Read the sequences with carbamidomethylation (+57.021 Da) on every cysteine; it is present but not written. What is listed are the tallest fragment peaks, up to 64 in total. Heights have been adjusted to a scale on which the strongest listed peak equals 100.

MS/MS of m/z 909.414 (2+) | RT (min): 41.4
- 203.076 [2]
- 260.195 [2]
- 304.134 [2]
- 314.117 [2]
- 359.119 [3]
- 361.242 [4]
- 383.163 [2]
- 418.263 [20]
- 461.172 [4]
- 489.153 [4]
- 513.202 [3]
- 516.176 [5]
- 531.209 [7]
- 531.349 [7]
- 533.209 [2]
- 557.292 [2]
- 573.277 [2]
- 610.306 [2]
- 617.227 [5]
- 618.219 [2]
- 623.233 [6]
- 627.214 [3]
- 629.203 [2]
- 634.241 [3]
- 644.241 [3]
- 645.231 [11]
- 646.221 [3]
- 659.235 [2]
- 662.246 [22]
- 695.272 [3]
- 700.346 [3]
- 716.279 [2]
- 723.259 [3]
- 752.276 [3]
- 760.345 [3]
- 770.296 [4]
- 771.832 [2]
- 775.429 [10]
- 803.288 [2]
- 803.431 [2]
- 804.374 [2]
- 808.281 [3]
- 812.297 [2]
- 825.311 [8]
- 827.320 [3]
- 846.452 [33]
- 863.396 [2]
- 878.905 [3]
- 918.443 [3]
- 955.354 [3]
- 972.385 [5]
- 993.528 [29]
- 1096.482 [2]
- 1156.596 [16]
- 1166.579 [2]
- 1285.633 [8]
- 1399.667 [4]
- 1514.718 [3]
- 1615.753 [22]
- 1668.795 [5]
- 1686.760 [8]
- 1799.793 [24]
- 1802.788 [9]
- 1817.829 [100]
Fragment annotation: 260.20 y2 +LK | 361.24 y3 +T | 418.26 y4 +G | 531.35 y5 +I | 775.43 y7 +DE | 846.45 y8 +A | 993.53 y9 +F | 1156.60 y10 +Y | 1285.63 y11 +E | 1399.67 y12 +N | 700.35 y12++ | 1514.72 y13 +D | 1615.75 y14 +T | 1686.76 y15 +A | 304.13 b3 +MAT | 533.21 b5 +DN | 662.25 b6 +E | 825.31 b7 +Y | 972.39 b8 +F | 1668.80 y15-H2O | 516.18 b5-NH3 | 644.24 b6-H2O | 645.23 b6-NH3 | 808.28 b7-NH3 | 955.35 b8-NH3 | 1817.83 p | 359.12 int(DNE)
Rank 1: MATDNEYFADEIGTLK 0.99
Mods: none
Calculated mass: 1816.8189 Da
Matched intensity: 71%
Backbone bonds with an ion: 13 of 15
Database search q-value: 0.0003
Protein: Elongation factor 4 (lepA, A5FLU8)
Protein positions: 225-240
Species: Flavobacterium johnsoniae

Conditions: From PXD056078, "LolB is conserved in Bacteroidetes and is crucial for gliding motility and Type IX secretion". The sample was prepared from Flavobacterium johnsoniae. Digestion of the proteins employed trypsin. The instrument used was timsTOF Pro.